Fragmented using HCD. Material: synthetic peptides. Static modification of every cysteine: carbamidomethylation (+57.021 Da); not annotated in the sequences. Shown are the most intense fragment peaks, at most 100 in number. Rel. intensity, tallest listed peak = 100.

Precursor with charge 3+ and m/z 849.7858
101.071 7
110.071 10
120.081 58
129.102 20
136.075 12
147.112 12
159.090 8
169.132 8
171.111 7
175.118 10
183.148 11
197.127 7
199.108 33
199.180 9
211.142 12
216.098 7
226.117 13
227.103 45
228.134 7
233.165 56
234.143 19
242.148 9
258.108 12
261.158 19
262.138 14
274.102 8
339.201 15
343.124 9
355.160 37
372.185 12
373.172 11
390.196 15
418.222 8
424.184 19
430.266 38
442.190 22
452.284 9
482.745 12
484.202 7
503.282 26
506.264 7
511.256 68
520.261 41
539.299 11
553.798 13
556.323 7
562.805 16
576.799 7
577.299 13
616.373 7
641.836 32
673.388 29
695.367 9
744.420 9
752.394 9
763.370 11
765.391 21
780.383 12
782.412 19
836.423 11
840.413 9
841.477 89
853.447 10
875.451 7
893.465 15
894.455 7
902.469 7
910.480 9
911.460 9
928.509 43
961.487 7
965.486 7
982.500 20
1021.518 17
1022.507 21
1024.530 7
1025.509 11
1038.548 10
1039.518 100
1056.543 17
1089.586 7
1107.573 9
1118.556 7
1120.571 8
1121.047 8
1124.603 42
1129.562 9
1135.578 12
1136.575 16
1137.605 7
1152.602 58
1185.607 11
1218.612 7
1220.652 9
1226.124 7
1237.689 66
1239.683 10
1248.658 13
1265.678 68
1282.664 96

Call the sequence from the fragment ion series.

Charge 3+ and m/z 849.7858 put the neutral mass of the precursor at 2546.336 Da.

Start at 19.018 (water plus a proton) and follow the y series from the C-terminus:
y1 147.112: +128.094 = K
y2 262.138: +115.026 = D
y3 390.196: +128.058 = Q
y4 503.282: +113.086 = L/I
y5 616.373: +113.091 = L/I
y6 673.388: +57.015 = G
y7 744.420: +71.032 = A
y8 841.477: +97.057 = P
y9 928.509: +87.032 = S
y11 1185.607: +257.098 = possibly A + W, or C(+57.02) + P, or E + Q
y12 1282.664: +97.057 = P
The last y ion falls 1264.68 short of MH+, which corresponds to a gap, left open

The b-ion series, read from the N-terminus, with a start of 1.007 (one proton):
b 556.323: +555.316 = a gap, left open
b 782.412: +226.089 = possibly E + P
b 853.447: +71.035 = A
b 982.500: +129.053 = E
b 1039.518: +57.018 = G
b 1152.602: +113.084 = L/I
b 1265.678: +113.076 = L/I

These steps get as far as (555.316 Da)(226.089 Da)AEGLLP(257.098 Da)SPAGLLQDK, leaving the gaps open. Each L may be isoleucine.

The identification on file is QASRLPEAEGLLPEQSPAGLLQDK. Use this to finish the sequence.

The gap of 555.316 is QASRL, calculated 555.313.
The gap of 226.089 is PE, calculated 226.095.
The gap of 257.098 is EQ, calculated 257.101.
The peptide's calculated mass is 2546.334 Da.

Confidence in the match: near certain
Fragment assignments:
101.071: a1
129.102: y1-18
147.112: y1
171.111: internal GL
183.148: internal LP-28
199.108: internal PE-28
211.142: internal LP
216.098: internal QS
226.117: internal PAG
227.103: internal PE
242.148: internal LQ
258.108: internal EQ
262.138: y2
339.201: internal PAGL
355.160: internal PEQ
372.185: y3-18
373.172: y3-17
390.196: y3
418.222: b8-18(2+)
442.190: internal PEQS
452.284: internal PAGLL
482.745: b9-18(2+)
484.202: internal PEAEG
503.282: y4
511.256: b10-18(2+)
520.261: b10(2+)
539.299: b5-17
556.323: b5
576.799: b11(2+)
616.373: y5
641.836: y12(2+)
673.388: y6
744.420: y7
765.391: b7-17
782.412: b7
836.423: b8-17
841.477: y8
853.447: b8
893.465: b17-18(2+)
902.469: b17(2+)
928.509: y9
965.486: b9-17
982.500: b9
1021.518: b10-18
1022.507: b10-17
1038.548: y10-18
1039.518: b10
1124.603: a11
1135.578: b11-17
1136.575: b11-17+i
1152.602: b11
1185.607: y11
1237.689: a12
1248.658: b12-17
1265.678: b12
1282.664: y12